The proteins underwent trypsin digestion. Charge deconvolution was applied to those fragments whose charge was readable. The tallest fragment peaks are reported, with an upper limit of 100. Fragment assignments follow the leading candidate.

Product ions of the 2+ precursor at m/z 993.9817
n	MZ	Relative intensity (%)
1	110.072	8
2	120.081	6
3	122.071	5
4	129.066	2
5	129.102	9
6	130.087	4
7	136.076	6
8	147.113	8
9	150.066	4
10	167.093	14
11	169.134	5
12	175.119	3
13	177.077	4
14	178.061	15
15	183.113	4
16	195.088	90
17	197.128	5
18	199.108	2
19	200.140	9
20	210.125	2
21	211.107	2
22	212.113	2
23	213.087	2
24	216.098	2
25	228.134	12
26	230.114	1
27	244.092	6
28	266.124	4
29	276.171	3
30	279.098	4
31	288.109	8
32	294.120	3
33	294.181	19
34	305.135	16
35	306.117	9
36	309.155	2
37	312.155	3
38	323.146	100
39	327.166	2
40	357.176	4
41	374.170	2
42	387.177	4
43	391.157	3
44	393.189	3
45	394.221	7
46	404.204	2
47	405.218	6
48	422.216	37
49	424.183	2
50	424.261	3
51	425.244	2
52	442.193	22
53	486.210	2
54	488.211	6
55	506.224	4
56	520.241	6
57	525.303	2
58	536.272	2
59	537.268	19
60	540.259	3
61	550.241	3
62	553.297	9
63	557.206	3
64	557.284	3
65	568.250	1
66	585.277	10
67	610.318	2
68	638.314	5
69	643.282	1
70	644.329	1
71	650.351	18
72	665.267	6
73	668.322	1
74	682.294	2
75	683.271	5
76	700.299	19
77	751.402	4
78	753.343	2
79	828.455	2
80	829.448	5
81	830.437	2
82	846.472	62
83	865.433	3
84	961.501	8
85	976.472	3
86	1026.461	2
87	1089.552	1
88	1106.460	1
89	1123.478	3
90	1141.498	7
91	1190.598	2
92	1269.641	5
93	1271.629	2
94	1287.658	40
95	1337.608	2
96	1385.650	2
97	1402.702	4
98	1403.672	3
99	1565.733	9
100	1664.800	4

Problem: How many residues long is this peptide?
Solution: It has 17 residues.

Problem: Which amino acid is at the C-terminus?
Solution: Residue: lysine (K).

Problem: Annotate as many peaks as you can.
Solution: 110.072 -> imm. H, 120.081 -> imm. F, 129.102 -> y1-H2O, 130.087 -> y1-NH3, 136.076 -> imm. Y, 147.113 -> y1, 167.093 -> a2, 169.134 -> internal PV-CO, 177.077 -> b2-H2O, 195.088 -> b2, 197.128 -> internal PV, 199.108 -> internal PT, 200.140 -> internal QV-CO, 213.087 -> internal DP, 216.098 -> internal QD-CO, 228.134 -> internal QV, 230.114 -> internal TQ, 244.092 -> internal QD, 266.124 -> internal HQ, 276.171 -> y2-H2O, 279.098 -> internal YD, 294.181 -> y2, 305.135 -> b3-H2O, 306.117 -> b3-NH3, 309.155 -> internal PTQ-H2O, 312.155 -> internal DPV, 323.146 -> b3, 327.166 -> internal PTQ, 357.176 -> internal LNE, 394.221 -> a4, 404.204 -> b4-H2O, 405.218 -> y3-H2O, 422.216 -> b4, 442.193 -> internal DPTQ, 506.224 -> internal QVYD, 520.241 -> y4-NH3, 536.272 -> y9-H2O 2+, 537.268 -> y4, 553.297 -> internal PVLNE, 557.284 -> a5, 568.250 -> b5-NH3, 585.277 -> b5, 638.314 -> internal PTQDPV, 644.329 -> y11 2+, 650.351 -> y5, 682.294 -> b6-H2O, 683.271 -> b6-NH3, 700.299 -> b6, 828.455 -> y7-H2O, 829.448 -> y7-NH3, 846.472 -> y7, 961.501 -> y8, 1026.461 -> b9, 1089.552 -> y9, 1123.478 -> b10-H2O, 1141.498 -> b10, 1190.598 -> y10, 1269.641 -> y11-H2O, 1287.658 -> y11, 1337.608 -> b12, 1385.650 -> y12-NH3, 1402.702 -> y12, 1565.733 -> y13, 1664.800 -> y14

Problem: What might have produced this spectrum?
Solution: GHQVYDPTQDPVLNEFK
Confidence in the match: near certain, 99%

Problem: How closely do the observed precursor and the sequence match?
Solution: The expected m/z is 993.9814, making the error +0.3 ppm.

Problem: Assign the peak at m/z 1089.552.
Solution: Ion y9 is the peak at m/z 1089.552: the last 9 residues (QDPVLNEFK), charge 1+.